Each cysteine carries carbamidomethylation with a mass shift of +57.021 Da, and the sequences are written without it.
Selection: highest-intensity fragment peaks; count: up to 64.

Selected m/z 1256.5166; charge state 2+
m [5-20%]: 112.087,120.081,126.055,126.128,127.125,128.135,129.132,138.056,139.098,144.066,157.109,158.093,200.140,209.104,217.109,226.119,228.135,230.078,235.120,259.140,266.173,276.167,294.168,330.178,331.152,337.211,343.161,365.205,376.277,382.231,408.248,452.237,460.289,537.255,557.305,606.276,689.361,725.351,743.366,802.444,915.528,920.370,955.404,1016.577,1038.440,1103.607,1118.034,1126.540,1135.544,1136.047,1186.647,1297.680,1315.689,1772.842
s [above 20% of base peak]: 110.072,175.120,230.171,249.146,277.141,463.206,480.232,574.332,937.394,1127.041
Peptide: RHADGS[+79.9663]FSDEM[+15.9949]S[+79.9663]TILDNLATR [0.40]; alternatively RHADGS[+79.9663]FS[+79.9663]DEM[+15.9949]STILDNLATR [0.30]; alternatively RHADGSFS[+79.9663]DEM[+15.9949]S[+79.9663]TILDNLATR [0.25]
Taxon: Mus musculus
Observed mass: 2511.019 Da
Fragment matches, assuming the first: 175.120 -> y1, 276.167 -> y2, 460.289 -> y4, 574.332 -> y5, 689.361 -> y6, 802.444 -> y7, 915.528 -> y8, 1016.577 -> y9, 294.168 -> b2, 365.205 -> b3, 480.232 -> b4, 537.255 -> b5, 157.109 -> y1-H2O, 158.093 -> y1-NH3, 259.140 -> y2-NH3, 330.178 -> y3-NH3, 557.305 -> y5-NH3, 277.141 -> b2-NH3, 463.206 -> b4-NH3, 606.276 -> b6-H3PO4, 955.404 -> b9-H3PO4, 266.173 -> a2, 337.211 -> a3, 452.237 -> a4, 200.140 -> int. NL-CO, 209.104 -> int. HA, 228.135 -> int. NL, 230.078 -> int. DN, 343.161 -> int. LDN, 110.072 -> immonium H, 112.087 -> immonium R-NH3, 120.081 -> immonium F

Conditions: Sampled organism(s): Mus musculus. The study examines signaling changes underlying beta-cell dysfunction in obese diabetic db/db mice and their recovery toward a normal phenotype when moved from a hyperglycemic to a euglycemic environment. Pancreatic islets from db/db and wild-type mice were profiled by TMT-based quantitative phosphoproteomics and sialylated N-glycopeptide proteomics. Recorded for this sample: strain: C57BL/6J; material: pancreatic islets.